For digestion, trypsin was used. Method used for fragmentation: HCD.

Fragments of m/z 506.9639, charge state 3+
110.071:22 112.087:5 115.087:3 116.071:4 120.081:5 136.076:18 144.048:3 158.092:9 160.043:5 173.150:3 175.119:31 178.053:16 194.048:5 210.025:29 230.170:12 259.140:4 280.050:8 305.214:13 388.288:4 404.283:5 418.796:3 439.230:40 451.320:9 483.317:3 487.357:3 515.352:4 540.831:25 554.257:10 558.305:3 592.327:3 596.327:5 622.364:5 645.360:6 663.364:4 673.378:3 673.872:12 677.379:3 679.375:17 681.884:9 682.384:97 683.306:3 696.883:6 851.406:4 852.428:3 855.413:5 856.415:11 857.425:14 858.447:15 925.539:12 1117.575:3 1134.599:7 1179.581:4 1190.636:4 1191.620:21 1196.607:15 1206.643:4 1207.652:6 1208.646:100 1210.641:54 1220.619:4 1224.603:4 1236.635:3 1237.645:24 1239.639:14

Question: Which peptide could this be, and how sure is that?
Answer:
1. (tmtpro)-VK(tmtpro)EDYTR, 0.99

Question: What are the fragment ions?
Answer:
112.087: imm. R-NH3
136.076: imm. Y
158.092: y1-NH3
175.119: y1
259.140: y2-NH3
305.214: tag ion
404.283: b1
418.796: b2++
439.230: y3
483.317: b3++
540.831: b4++
554.257: y4
558.305: y6++
622.364: b5++
683.306: y5

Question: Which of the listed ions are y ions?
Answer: y1, y3, y4, y5 and y6.

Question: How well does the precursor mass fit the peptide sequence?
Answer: A theoretical m/z of 506.9639 puts the error at 0.0 ppm.

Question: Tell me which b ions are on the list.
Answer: b1, b2, b3, b4 and b5.